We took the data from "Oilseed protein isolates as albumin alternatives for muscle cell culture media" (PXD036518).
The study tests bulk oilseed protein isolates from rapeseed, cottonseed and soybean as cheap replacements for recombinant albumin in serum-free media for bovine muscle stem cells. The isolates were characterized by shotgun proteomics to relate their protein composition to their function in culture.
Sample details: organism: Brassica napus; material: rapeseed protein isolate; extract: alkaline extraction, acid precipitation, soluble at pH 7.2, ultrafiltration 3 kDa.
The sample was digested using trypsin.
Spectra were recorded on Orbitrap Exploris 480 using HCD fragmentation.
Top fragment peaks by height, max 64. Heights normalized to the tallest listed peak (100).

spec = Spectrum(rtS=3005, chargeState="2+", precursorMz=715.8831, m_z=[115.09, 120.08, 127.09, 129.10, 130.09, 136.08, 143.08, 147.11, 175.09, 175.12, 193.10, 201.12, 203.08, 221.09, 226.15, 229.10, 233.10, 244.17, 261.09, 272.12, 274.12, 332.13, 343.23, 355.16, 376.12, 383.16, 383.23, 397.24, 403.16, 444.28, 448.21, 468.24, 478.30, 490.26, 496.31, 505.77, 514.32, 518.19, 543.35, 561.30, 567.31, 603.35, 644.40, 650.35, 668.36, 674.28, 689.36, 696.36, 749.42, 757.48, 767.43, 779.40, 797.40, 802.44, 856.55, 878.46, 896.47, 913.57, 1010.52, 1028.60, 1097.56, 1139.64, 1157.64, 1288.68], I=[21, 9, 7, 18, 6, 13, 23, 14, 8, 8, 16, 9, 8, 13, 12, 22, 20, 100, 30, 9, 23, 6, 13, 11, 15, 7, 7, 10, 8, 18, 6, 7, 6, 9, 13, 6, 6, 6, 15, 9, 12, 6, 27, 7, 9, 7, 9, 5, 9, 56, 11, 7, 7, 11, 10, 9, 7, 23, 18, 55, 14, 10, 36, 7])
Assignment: AAMEN[+0.9840]GVLTVTVPK (confident)
Formula: C62H107N15O21S
Calculated monoisotopic mass: 1429.7487 Da
Mass error: +2.1 ppm
Residues the ladder does not order: none
Peak identities: 147.11: y1+, 244.17: y2+, 343.23: y3+, 444.28: y4+, 543.35: y5+, 644.40: y6+, 757.48: y7+, 856.55: y8+, 913.57: y9+, 1028.60: y10+, 1157.64: y11+, 1288.68: y12+, 143.08: b2+, 274.12: b3+, 403.16: b4+, 518.19: b5+, 674.28: b7+, 129.10: y1-H2O+, 130.09: y1-NH3+, 226.15: y2-H2O+, 1139.64: y11-H2O+, 115.09: a2+, 175.09: AM-CO internal, 201.12: TV internal, 203.08: AM internal, 233.10: ME-CO internal, 261.09: ME internal, 272.12: N[+0.9840]GV internal, 332.13: AME internal, 376.12: MEN[+0.9840] internal, 397.24: VTVP internal